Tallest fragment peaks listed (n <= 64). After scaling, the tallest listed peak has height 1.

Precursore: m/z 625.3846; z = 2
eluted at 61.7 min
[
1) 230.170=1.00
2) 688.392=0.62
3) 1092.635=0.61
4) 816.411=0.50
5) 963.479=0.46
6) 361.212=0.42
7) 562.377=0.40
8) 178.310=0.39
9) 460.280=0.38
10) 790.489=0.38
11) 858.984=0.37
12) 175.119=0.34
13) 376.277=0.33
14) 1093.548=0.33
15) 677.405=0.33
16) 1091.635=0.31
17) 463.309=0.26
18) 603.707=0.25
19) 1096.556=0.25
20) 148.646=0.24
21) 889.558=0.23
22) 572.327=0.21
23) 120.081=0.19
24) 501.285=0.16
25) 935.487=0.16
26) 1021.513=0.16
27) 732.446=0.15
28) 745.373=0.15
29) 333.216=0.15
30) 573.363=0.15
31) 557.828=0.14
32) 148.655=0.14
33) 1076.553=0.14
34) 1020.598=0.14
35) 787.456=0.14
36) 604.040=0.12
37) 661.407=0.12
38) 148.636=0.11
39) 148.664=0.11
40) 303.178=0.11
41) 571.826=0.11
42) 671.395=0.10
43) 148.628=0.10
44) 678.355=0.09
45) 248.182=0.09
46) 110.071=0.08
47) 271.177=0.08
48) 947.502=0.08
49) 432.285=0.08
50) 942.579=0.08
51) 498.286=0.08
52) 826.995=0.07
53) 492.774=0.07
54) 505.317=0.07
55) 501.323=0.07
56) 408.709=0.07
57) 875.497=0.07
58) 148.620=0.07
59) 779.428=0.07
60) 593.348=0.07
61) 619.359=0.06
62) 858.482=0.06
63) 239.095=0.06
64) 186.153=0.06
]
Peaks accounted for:
230.17 tag ion
333.22 a1
361.21 b1
376.28 y1
432.29 a2
460.28 b2
463.31 y2
562.38 y3
573.36 b3
677.41 y4
688.39 b4
787.46 b5
790.49 y5
889.56 y6
Proposed peptides:
1. (tmt)-MVIDVSK(tmt) [secure, 99%]
Modified residues: a TMT 6/10/11-plex tag on the N-terminus and a TMT 6/10/11-plex tag on K7
Formula: C50[13C]8H102N10[15N]2O15S
Error: +2.3 ppm
Share of listed intensity explained: 37%
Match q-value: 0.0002
Neutral mass: 1248.755 Da

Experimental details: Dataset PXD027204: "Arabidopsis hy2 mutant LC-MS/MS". Sample source (organism): Arabidopsis thaliana. Recorded for this sample: strain: Col-4; material: seedlings; genotype: wild type; medium: half-strength Murashige and Skoog, 1% sucrose, agar; fraction: 5. The sample was digested using trypsin. Fragmentation by HCD; spectra measured on Orbitrap Fusion Lumos.